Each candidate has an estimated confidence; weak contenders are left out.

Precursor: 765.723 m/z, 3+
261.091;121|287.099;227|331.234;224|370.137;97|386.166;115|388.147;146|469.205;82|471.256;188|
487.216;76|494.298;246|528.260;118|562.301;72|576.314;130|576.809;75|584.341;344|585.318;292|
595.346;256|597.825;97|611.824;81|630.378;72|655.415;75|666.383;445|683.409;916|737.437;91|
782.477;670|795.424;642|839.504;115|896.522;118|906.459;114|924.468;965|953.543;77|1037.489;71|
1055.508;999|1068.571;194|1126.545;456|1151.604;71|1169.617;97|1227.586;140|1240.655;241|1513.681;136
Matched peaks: 331.234 = y3 +LAK; 494.298 = y4 +Y; 595.346 = y5 +T; 666.383 = y6 +A; 795.424 = y7 +E; 924.468 = y8 +E; 1055.508 = y9 +M; 528.260 = y9²⁺; 1126.545 = y10 +A; 1227.586 = y11 +T; 1513.681 = y15; 471.256 = b4; 584.341 = b5 +L; 683.409 = b6 +V; 782.477 = b7 +V; 839.504 = b8 +G; 896.522 = b9 +G; 953.543 = b10 +G; 1068.571 = b11 +D; 1169.617 = b12 +T; 585.318 = b12²⁺; 1240.655 = b13 +A; 906.459 = y8-H2O; 1037.489 = y9-H2O; 1151.604 = b12-H2O; 611.824 = b13-H2O²⁺; 655.415 = a6; 261.091 = internal-ME; 287.099 = internal-GGGD
Possible peptides:
* KQDVLVVGGGDTAMEEATYLAK | 99%
PTMs: none; Calculated monoisotopic mass: 2294.1464 Da; Cleavages seen: 16 of 21; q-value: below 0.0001; Measured neutral mass: 2294.147 Da; Order not shown by the fragments: K1-V4, L20-K22

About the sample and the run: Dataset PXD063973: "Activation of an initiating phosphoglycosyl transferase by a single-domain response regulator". The material is from Myxococcus xanthus DK 1622. Conditions of this sample: strain: DK1622 background; material: cells. Protease for the digest: trypsin. The fragmentation method was HCD, and the measurements were made on Orbitrap Exploris 480.